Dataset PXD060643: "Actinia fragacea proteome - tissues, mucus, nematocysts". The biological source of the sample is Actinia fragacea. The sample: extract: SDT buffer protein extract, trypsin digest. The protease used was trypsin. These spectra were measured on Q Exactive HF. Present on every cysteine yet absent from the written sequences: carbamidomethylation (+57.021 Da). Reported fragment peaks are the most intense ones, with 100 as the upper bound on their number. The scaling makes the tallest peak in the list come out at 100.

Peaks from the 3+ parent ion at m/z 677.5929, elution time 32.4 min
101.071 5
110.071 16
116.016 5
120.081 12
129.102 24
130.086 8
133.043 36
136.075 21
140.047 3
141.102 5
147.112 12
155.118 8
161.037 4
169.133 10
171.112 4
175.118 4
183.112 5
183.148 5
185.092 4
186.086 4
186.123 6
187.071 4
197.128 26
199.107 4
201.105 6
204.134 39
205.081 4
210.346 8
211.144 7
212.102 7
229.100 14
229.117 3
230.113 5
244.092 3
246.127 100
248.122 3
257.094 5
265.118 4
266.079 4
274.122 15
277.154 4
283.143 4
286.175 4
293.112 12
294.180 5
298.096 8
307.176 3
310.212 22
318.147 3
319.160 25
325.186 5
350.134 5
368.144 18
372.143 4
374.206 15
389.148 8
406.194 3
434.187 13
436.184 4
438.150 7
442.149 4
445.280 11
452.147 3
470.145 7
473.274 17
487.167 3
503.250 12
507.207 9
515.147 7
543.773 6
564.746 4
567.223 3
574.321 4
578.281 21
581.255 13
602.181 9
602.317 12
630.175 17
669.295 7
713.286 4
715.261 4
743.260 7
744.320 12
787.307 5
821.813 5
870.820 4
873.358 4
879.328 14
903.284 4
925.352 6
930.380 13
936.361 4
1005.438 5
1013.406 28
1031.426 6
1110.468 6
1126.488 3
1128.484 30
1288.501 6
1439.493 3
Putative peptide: CLDGCHCPTGEYFDN[+0.9840]GK, probability 0.99
Elemental formula: C83H119N23O31S3
Calculated monoisotopic mass: 2029.7604 Da
Bonds covered: 14 of 16
Protein: Mucin-5AC-like (LOC116293413, A0A6P8HLS4)
Measured neutral mass: 2029.757 Da
Assignments: 110.07 (imm H), 120.08 (imm F), 129.10 (y1-18), 130.09 (y1-17), 133.04 (a1), 136.08 (imm Y), 147.11 (y1), 171.11 (int PT-28), 186.12 (y2-18), 187.07 (int GE), 199.11 (int PT), 204.13 (y2), 229.12 (int LD), 246.13 (a2), 265.12 (int EY-28), 274.12 (b2), 293.11 (int EY), 298.10 (int CH), 319.16 (y3), 350.13 (int GEY), 389.15 (b3), 434.19 (y4), 452.15 (b7(2+)), 470.15 (int DGCH), 507.21 (y9-18(2+)), 515.15 (int GCHC), 564.75 (y10(2+)), 581.26 (y5), 713.29 (y12(2+)), 715.26 (a6), 743.26 (b6), 744.32 (y6), 821.81 (y14(2+)), 870.82 (y15-17(2+)), 873.36 (y7), 879.33 (y15(2+)), 903.28 (b7), 930.38 (y8), 1031.43 (y9), 1110.47 (y10-18), 1128.48 (y10), 1288.50 (y11)